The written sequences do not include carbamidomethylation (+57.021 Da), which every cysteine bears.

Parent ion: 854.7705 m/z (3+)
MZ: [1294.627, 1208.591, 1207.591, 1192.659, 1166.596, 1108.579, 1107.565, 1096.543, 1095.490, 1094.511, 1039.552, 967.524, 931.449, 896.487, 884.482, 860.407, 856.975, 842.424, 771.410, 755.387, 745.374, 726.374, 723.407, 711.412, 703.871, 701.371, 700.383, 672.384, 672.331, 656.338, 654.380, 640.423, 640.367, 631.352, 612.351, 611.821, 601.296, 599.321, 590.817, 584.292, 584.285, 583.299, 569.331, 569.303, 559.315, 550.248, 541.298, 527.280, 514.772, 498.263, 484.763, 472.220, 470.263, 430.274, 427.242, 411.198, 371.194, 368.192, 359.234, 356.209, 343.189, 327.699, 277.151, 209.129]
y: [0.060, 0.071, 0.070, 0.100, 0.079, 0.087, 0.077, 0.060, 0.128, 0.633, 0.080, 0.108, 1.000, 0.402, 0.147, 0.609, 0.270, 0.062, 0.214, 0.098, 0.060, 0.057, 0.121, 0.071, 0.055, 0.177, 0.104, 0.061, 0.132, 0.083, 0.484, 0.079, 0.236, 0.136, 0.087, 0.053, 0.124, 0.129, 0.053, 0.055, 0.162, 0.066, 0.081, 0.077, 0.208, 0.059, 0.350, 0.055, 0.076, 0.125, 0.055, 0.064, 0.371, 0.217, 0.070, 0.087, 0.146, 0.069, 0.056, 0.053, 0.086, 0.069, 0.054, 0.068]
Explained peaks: y3+ = 359.234 | y4+ = 430.274 | y5+ = 559.315 | y7+ = 745.374 | y8+ = 860.407 | y9+ = 931.449 | y10+ = 1094.511 | y11+ = 1207.591 | y12+ = 1294.627 | y24++ = 1166.596 | b6+ = 601.296 | b7+ = 700.383 | b8+ = 771.410 | b9+ = 884.482 | y6-H2O+ = 612.351 | b6-H2O+ = 583.299 | b12-H2O+ = 1108.579 | int(PTTA) = 371.194 | int(PTTAVA) = 541.298 | y11+ M+1 = 1208.591
Hits:
1) VMPTTAVAIGQGAASLYADDAEALAR - 99%
PTMs: none; Calculated monoisotopic mass: 2561.2796 Da; Precursor mass error: +3.9 ppm; Share of listed intensity explained: 46%; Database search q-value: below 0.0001; Stretches of unproven order: V1-M2, P3-A6, G10-A14, D20-A21, L24-R26

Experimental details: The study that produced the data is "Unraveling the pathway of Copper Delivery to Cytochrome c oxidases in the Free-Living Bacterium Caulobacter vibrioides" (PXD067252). The sample comes from Caulobacter vibrioides NA1000. Recorded for this sample: strain: NA1000; material: whole cells. Peptides were generated by digestion with trypsin. Measurements were performed with timsTOF Pro as the instrument.